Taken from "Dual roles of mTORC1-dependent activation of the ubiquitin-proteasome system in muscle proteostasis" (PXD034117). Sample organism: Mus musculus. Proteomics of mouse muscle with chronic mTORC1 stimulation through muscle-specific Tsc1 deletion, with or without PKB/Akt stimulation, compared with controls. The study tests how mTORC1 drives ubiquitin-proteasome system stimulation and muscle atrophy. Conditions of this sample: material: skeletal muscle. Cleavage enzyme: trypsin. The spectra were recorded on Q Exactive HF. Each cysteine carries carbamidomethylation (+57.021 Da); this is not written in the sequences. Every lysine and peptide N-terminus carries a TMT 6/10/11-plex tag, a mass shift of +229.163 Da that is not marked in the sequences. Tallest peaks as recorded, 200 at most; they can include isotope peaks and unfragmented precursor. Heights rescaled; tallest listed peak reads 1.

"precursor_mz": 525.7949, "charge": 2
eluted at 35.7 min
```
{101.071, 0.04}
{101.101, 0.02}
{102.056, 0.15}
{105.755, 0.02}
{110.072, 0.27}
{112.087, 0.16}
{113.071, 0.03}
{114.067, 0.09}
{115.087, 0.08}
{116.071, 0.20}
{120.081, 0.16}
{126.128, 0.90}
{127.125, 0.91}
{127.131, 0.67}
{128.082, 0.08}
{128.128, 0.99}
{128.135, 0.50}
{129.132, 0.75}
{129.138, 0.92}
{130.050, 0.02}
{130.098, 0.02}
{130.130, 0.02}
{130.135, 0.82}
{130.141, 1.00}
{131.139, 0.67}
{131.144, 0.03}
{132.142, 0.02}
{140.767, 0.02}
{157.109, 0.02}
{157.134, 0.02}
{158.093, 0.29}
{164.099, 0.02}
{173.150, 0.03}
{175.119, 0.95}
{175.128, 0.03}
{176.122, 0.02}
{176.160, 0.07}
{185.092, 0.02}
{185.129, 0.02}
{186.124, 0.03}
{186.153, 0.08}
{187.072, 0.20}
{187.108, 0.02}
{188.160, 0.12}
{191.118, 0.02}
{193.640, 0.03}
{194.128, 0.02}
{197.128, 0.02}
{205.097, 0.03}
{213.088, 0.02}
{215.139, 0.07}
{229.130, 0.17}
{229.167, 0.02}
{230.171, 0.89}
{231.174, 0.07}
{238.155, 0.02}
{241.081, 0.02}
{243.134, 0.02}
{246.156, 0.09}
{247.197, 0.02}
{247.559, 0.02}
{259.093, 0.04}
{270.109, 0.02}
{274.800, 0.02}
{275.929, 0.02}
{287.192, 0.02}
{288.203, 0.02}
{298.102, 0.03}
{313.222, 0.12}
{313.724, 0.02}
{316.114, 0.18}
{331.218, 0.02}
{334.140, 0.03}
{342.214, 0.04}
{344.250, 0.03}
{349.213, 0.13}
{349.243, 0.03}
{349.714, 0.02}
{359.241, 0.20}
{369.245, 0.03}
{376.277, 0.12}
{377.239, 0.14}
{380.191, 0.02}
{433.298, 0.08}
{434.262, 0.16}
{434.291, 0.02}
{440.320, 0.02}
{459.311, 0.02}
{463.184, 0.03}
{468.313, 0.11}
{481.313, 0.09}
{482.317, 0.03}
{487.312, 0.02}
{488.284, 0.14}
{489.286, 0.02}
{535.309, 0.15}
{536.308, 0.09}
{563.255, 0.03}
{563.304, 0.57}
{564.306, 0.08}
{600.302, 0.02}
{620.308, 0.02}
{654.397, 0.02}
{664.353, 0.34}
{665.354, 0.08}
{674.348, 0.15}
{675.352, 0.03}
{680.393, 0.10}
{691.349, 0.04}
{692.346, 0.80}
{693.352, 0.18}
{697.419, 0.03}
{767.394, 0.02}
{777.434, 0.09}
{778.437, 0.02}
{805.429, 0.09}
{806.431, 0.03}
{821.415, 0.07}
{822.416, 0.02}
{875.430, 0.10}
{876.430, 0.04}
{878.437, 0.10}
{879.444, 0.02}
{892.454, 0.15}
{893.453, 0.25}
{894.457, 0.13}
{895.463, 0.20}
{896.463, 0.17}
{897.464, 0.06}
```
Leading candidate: FGEEIAR (99%)
Modified residues: only the fixed ones
Calculated mass: 1049.5708 Da
Error: +4.2 ppm
Species: Mus musculus
Observed mass: 1049.575 Da
Order taken from the database: none
Assigned peaks:
- 102.056: imm E
- 112.087: imm R-NH3
- 120.081: imm F
- 126.128: reporter
- 127.125: reporter
- 127.131: reporter
- 128.128: reporter
- 128.135: reporter
- 129.132: reporter
- 129.138: reporter
- 130.130: reporter
- 130.135: reporter
- 130.141: reporter
- 131.139: reporter
- 131.144: reporter
- 132.142: reporter isotope
- 157.109: y1-H2O
- 157.134: int(IA-CO)
- 158.093: y1-NH3
- 175.119: y1
- 176.122: y1 isotope
- 185.129: int(IA)
- 187.072: int(GE)
- 215.139: int(EI-CO)
- 229.130: y2-NH3
- 230.171: cleaved tag
- 231.174: cleaved tag isotope
- 241.081: int(EE-H2O)
- 243.134: int(EI)
- 246.156: y2
- 259.093: int(EE)
- 298.102: int(GEE-H2O)
- 316.114: int(GEE)
- 342.214: y3-NH3
- 349.243: a1
- 359.241: y3
- 377.239: b1
- 434.262: b2
- 488.284: y4
- 489.286: y4 isotope
- 535.309: a3
- 536.308: a3 isotope
- 563.304: b3
- 564.306: b3 isotope
- 600.302: y5-NH3
- 664.353: a4
- 665.354: a4 isotope
- 674.348: y6
- 675.352: y6 isotope
- 692.346: b4
- 693.352: b4 isotope
- 777.434: a5
- 778.437: a5 isotope
- 805.429: b5
- 806.431: b5 isotope